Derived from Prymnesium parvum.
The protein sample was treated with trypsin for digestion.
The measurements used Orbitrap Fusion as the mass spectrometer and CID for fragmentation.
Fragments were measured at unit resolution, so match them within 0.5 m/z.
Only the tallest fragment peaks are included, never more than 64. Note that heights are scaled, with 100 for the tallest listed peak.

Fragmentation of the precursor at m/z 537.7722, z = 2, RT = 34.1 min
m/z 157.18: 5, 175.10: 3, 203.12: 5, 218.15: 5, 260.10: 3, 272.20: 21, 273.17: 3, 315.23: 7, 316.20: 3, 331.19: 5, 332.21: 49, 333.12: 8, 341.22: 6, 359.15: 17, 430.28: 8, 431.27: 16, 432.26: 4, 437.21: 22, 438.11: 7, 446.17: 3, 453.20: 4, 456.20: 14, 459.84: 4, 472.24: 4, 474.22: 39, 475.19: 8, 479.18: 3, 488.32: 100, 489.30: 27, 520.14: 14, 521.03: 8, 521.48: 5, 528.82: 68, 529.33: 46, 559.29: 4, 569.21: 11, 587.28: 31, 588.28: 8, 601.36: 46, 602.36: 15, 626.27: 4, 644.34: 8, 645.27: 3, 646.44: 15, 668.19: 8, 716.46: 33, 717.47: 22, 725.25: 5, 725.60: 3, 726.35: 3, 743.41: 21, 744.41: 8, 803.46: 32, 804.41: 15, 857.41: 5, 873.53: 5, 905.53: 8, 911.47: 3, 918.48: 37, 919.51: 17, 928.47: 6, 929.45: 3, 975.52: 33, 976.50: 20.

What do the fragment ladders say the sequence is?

Precursor at m/z 537.7722 and 2+, hence neutral mass 1073.530 Da.

y ladder from the C-terminus, baseline water + proton = 19.018:
y2 218.15: +199.13 = possibly A + K/Q (order not shown)
y3 332.21: +114.06 = N
y4 431.27: +99.06 = V
y5 488.32: +57.05 = G
y6 601.36: +113.04 = L/I
y7 716.46: +115.10 = D
y8 803.46: +87.00 = S
y9 918.48: +115.02 = D
y10 975.52: +57.04 = G
The whole peptide (MH+) lies 99.02 above the last y ion, matching V

b series, reading in from the N-terminus, initial value a proton (1.007):
b ion 157.18: +156.17 = possibly R, or G + V (order not shown)
b ion 272.20: +115.02 = D
b ion 359.15: +86.95 = S
b ion 474.22: +115.07 = D
b ion 587.28: +113.06 = L/I
b ion 644.34: +57.06 = G
b ion 743.41: +99.07 = V
b ion 857.41: +114.00 = N
b ion 928.47: +71.06 = A
End of the b ladder to MH+ - H2O: 128.06 = K/Q

We match the spectrum to VGDSDLGVNAK, calculated mass 1073.535 Da. These steps cannot tell L from I or K from Q.

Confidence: 99%
Peak labels: [(218.15, "y2"), (332.21, "y3"), (431.27, "y4"), (488.32, "y5"), (601.36, "y6"), (716.46, "y7"), (803.46, "y8"), (918.48, "y9"), (459.84, "y9^2"), (975.52, "y10"), (157.18, "b2"), (272.20, "b3"), (359.15, "b4"), (474.22, "b5"), (587.28, "b6"), (644.34, "b7"), (743.41, "b8"), (857.41, "b9"), (928.47, "b10"), (315.23, "y3-NH3"), (341.22, "b4-H2O"), (456.20, "b5-H2O"), (569.21, "b6-H2O"), (626.27, "b7-H2O"), (911.47, "b10-NH3"), (331.19, "a4"), (559.29, "a6"), (528.82, "parent-H2O^2"), (432.26, "y4 isotope"), (475.19, "b5 isotope"), (489.30, "y5 isotope"), (588.28, "b6 isotope"), (602.36, "y6 isotope"), (645.27, "b7 isotope"), (744.41, "b8 isotope"), (804.41, "y8 isotope"), (919.51, "y9 isotope"), (929.45, "b10 isotope"), (976.50, "y10 isotope")]